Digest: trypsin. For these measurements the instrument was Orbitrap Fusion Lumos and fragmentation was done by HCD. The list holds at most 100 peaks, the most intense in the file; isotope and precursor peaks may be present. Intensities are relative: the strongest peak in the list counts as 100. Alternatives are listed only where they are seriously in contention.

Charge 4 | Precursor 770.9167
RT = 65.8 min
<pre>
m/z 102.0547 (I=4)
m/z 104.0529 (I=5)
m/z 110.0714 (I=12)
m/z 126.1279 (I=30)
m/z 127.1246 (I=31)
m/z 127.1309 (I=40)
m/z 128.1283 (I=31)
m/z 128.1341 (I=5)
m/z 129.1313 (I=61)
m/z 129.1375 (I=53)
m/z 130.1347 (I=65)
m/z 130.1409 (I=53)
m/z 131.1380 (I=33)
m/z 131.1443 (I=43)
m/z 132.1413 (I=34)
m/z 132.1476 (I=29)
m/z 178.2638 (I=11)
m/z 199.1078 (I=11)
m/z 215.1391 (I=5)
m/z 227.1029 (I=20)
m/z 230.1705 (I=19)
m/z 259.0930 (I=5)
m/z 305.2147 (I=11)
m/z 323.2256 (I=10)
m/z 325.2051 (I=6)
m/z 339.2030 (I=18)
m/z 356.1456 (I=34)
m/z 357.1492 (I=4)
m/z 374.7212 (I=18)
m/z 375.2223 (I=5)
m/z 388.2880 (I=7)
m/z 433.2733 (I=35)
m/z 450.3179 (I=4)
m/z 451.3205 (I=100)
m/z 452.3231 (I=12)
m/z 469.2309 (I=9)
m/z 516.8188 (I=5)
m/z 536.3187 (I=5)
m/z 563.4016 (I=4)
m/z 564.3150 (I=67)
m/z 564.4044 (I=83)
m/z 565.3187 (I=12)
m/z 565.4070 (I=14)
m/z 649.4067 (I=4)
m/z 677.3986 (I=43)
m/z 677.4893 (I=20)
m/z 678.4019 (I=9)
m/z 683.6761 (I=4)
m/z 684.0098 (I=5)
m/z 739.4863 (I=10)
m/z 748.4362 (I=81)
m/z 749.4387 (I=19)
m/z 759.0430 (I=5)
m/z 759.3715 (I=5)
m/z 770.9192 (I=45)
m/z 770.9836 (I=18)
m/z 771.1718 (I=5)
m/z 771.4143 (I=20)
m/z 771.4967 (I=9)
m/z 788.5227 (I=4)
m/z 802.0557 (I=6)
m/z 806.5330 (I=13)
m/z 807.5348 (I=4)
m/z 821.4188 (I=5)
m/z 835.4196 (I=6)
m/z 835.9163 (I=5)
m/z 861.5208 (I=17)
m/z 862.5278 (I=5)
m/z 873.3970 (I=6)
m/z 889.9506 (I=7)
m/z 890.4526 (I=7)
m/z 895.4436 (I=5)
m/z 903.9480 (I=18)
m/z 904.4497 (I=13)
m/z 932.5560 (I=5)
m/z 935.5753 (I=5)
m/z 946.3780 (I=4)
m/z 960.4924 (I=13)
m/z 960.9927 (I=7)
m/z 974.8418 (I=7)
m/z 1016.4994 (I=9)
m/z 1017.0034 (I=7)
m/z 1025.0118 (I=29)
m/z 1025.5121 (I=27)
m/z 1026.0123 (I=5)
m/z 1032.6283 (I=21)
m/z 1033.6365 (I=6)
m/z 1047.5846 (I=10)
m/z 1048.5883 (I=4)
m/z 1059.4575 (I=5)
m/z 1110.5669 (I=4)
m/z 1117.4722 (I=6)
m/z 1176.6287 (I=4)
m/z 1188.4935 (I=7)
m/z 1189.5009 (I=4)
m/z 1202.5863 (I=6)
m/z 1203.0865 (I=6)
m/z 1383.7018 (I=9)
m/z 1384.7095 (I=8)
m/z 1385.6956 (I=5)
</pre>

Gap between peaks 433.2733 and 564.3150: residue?
Difference 131.0417, in line with methionine (M) (residue mass 131.0405).

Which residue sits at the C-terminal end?
K = lysine.

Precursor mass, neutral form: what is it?
Neutral mass = 4 × (m/z − 1.00728) = 3079.638 Da.

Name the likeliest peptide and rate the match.
(tmtpro)-QMIAIADENQNHHLEPEEILK(tmtpro) (confidence 0.99)

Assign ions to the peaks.
102.0547: imm E
104.0529: imm M
110.0714: imm H
126.1279: reporter
127.1246: reporter
127.1309: reporter
128.1283: reporter
128.1341: reporter
129.1313: reporter
129.1375: reporter
130.1347: reporter
130.1409: reporter
131.1380: reporter
131.1443: reporter
132.1413: reporter
132.1476: reporter
199.1078: internal EP-CO
227.1029: internal EP
259.0930: internal EE
305.2147: cleaved tag
356.1456: internal EPE
357.1492: internal EPE M+1
433.2733: b1
451.3205: y1
452.3231: y1 M+1
469.2309: internal LEPE
516.8188: y6(2+)
536.3187: a2
564.3150: b2
564.4044: y2
565.3187: b2 M+1
565.4070: y2 M+1
649.4067: a3
677.3986: b3
677.4893: y3
678.4019: b3 M+1
683.6761: b15(3+)
684.0098: b15(3+) M+1
748.4362: b4
749.4387: b4 M+1
759.0430: b17(3+)
759.3715: b17(3+) M+1
770.9192: p(4+)
771.1718: p(4+) M+1
788.5227: y4-H2O
802.0557: b18(3+)
806.5330: y4
807.5348: y4 M+1
835.4196: b12(2+)
835.9163: b12(2+) M+1
861.5208: b5
862.5278: b5 M+1
895.4436: b13-NH3(2+)
903.9480: b13(2+)
904.4497: b13(2+) M+1
932.5560: b6
935.5753: y5
960.4924: b14(2+)
960.9927: b14(2+) M+1
1016.4994: b15-NH3(2+)
1017.0034: b15-NH3(2+) M+1
1025.0118: b15(2+)
1025.5121: b15(2+) M+1
1026.0123: b15(2+) M+2
1032.6283: y6
1033.6365: y6 M+1
1047.5846: b7
1048.5883: b7 M+1
1110.5669: y16(2+)
1176.6287: b8
1202.5863: b18(2+)
1203.0865: b18(2+) M+1